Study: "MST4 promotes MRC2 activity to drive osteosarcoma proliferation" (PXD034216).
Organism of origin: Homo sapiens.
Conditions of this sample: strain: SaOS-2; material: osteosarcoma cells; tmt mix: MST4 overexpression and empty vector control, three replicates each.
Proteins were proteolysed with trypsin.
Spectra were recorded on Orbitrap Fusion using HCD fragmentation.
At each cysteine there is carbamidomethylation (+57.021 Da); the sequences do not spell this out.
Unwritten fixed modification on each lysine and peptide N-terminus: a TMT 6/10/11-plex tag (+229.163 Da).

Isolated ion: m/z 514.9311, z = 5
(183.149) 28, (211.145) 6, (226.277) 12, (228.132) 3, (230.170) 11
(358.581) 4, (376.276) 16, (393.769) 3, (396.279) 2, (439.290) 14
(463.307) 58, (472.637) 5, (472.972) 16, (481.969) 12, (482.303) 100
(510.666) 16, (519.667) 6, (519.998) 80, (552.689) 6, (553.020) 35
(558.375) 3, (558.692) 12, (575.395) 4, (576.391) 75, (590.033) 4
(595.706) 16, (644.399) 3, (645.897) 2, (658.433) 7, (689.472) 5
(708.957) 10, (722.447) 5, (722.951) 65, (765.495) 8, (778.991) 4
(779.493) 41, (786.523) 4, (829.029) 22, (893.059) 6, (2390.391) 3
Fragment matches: 376.276 is y1, 463.307 is y2, 576.391 is y3, 689.472 is y4, 786.523 is y5, 393.769 is y5^2+, 358.581 is b3^3+, 396.279 is b4^3+, 658.433 is b5^2+, 439.290 is b5^3+, 722.951 is b6^2+, 482.303 is b6^3+, 779.493 is b7^2+, 519.998 is b7^3+, 829.029 is b8^2+, 553.020 is b8^3+, 893.059 is b9^2+, 595.706 is b9^3+, 558.375 is y3-18, 183.149 is int PI-28, 211.145 is int PI, 228.132 is int VQ, 230.170 is tag ion
Hits:
  KKELEEIVQPIISK, 0.99
Modified residues: only the fixed ones
Formula: C107[13C]16H212N22[15N]4O31
Monoisotopic mass: 2569.6230 Da
Error: -1.5 ppm
Explained intensity: 83%
Protein: Endoplasmic reticulum chaperone BiP (HSPA5, P11021)
Residues the ladder does not order: K1-E3